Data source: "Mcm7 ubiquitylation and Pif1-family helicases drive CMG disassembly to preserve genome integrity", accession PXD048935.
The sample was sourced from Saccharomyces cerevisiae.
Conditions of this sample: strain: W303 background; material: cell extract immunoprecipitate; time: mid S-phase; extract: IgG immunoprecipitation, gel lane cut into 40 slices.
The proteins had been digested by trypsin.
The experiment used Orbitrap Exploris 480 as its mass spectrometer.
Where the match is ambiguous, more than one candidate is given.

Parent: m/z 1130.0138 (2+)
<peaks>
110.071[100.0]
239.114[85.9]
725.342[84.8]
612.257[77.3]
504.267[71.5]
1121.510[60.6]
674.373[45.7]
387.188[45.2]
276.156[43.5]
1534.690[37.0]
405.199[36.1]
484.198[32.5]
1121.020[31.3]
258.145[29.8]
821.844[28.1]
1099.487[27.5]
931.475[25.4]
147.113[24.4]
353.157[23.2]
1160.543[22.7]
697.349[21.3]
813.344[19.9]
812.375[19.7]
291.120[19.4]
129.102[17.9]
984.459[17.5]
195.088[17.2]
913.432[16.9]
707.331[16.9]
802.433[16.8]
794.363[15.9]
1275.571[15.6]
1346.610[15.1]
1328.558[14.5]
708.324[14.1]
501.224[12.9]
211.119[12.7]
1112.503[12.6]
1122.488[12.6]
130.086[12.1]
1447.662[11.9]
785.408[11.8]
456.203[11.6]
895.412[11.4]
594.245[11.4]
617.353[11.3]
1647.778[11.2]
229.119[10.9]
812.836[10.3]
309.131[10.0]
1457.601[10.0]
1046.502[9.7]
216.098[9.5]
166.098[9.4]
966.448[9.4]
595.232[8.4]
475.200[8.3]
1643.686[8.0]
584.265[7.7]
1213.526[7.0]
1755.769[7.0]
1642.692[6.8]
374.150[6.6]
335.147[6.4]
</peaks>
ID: HTNMQISTADNDEQGIVEEK (99%)
PTMs: none
Formula: C91H147N27O38S
Theoretical neutral mass: 2258.0121 Da
Mass error: +0.4 ppm
Cleavages seen: 18 of 19
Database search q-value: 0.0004
Protein match: Protein DIA2 (DIA2, Q08496)
Location: 400-419
Taxon: Saccharomyces cerevisiae
Measured neutral mass: 2258.013 Da
Stretches of unproven order: H1-T2
Peak annotations: 110.071 (imm(H)) | 129.102 (y1-H2O) | 130.086 (y1-NH3) | 147.113 (y1) | 211.119 (a2) | 216.098 (TN internal) | 229.119 (VE internal) | 239.114 (b2) | 258.145 (y2-H2O) | 276.156 (y2) | 335.147 (b3-H2O) | 353.157 (b3) | 374.150 (NMQ internal) | 387.188 (y3-H2O) | 405.199 (y3) | 456.203 (a4) | 475.200 (TNMQ internal) | 484.198 (b4) | 504.267 (y4) | 584.265 (a5) | 594.245 (b5-H2O) | 595.232 (b5-NH3) | 612.257 (b5) | 617.353 (y5) | 674.373 (y6) | 697.349 (a6) | 707.331 (b6-H2O) | 725.342 (b6) | 785.408 (y7-NH3) | 794.363 (b7-H2O) | 802.433 (y7) | 812.375 (b7) | 812.836 (b15-H2O++) | 813.344 (b15-H2O++ M+1) | 821.844 (b15++) | 895.412 (b8-H2O) | 931.475 (y8) | 966.448 (b9-H2O) | 984.459 (b9) | 1046.502 (y9) | 1099.487 (b10) | 1121.020 (parent-H2O++) | 1121.510 (parent-NH3++) | 1160.543 (y10) | 1213.526 (b11) | 1275.571 (y11) | 1328.558 (b12) | 1346.610 (y12) | 1447.662 (y13) | 1457.601 (b13) | 1534.690 (y14) | 1642.692 (b15) | 1643.686 (b15 M+1) | 1647.778 (y15) | 1755.769 (b16)